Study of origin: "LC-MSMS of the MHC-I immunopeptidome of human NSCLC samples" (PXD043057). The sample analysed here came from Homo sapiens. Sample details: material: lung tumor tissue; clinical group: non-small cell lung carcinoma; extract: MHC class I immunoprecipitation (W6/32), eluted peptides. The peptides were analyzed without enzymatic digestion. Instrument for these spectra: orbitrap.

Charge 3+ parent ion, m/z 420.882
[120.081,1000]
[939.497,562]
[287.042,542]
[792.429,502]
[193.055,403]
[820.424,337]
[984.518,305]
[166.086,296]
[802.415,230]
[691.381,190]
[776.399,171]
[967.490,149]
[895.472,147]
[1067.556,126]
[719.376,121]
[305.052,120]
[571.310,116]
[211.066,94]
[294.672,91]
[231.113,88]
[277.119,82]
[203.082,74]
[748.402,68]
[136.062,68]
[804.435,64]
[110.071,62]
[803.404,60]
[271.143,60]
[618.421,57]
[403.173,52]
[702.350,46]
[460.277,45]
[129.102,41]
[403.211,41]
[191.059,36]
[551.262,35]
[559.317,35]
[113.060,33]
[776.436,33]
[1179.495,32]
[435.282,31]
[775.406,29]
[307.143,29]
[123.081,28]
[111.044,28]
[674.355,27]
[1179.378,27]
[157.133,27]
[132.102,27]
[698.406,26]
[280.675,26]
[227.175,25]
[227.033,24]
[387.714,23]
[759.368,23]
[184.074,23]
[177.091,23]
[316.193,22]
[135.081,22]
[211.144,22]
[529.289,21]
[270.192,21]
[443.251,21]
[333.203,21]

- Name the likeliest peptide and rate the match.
  RRFQMTFQF
Probability: 0.99

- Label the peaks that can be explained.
  120.081 [Imm-F] | 166.086 [y1] | 277.119 [y2-NH3] | 294.672 [b4^2+] | 443.251 [b3-NH3] | 460.277 [b3] | 571.310 [b4-NH3] | 691.381 [a5] | 702.350 [b5-NH3] | 719.376 [b5] | 792.429 [a6] | 802.415 [b6-H2O] | 803.404 [b6-NH3] | 820.424 [b6] | 939.497 [a7] | 967.490 [b7]

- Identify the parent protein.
  Nucleolar MIF4G domain-containing protein 1 (NOM1, Q5C9Z4), residues 719 to 727.

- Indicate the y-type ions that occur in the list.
  y1.

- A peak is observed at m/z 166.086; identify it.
  You are looking at y1 at m/z 166.086, which corresponds to the last residue (F), charge 1+.